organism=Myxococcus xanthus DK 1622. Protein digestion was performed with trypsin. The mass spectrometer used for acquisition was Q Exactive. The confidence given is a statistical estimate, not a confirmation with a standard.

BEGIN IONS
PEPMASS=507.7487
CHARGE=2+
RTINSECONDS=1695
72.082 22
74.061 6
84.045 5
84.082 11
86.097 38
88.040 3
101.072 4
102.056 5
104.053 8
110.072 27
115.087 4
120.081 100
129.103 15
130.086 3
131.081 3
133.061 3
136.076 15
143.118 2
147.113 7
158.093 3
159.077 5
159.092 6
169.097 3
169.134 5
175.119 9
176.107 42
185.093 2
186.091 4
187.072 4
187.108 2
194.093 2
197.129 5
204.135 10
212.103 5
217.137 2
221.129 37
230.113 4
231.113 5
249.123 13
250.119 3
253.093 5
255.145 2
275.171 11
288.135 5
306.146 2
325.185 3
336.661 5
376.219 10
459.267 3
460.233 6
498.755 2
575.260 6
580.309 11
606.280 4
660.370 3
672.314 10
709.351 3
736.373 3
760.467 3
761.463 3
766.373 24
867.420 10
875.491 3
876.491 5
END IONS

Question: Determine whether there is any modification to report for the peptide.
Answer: Negative.

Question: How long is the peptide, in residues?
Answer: Number of residues: 10.

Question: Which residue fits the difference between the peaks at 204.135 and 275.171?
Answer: The interval measures 71.036 and matches alanine (A), residue mass 71.037.

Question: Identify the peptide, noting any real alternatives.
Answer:
  FTGEGFTAGK (prob. 0.99)

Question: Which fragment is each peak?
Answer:
mz,ion
147.113,y(1) +K
204.135,y(2) +G
275.171,y(3) +A
376.219,y(4) +T
580.309,y(6) +GF
709.351,y(7) +E
766.373,y(8) +G
867.420,y(9) +T
249.123,b(2) +FT
306.146,b(3) +G
129.103,y(1)-18
130.086,y(1)-17
187.108,y(2)-17
231.113,b(2)-18
288.135,b(3)-18
221.129,a(2)
131.081,internal TG-28
159.077,internal TG
187.072,internal GE
212.103,internal TAG-18
230.113,internal TAG
74.061,imm T
84.045,imm E-18
84.082,imm K-17
102.056,imm E
120.081,imm F

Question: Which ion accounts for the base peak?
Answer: m/z 120.081 corresponds to imm F, i.e. the immonium ion of phenylalanine.

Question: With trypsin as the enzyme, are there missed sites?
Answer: No site was missed.

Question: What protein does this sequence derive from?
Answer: Sigma-54 dependent transcriptional regulator, Fis family (MXAN_2501, Q1D9F3), residues 140 to 149.

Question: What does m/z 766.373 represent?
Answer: The peak at m/z 766.373 belongs to y(8), i.e. the last 8 residues (GEGFTAGK), charge 1+.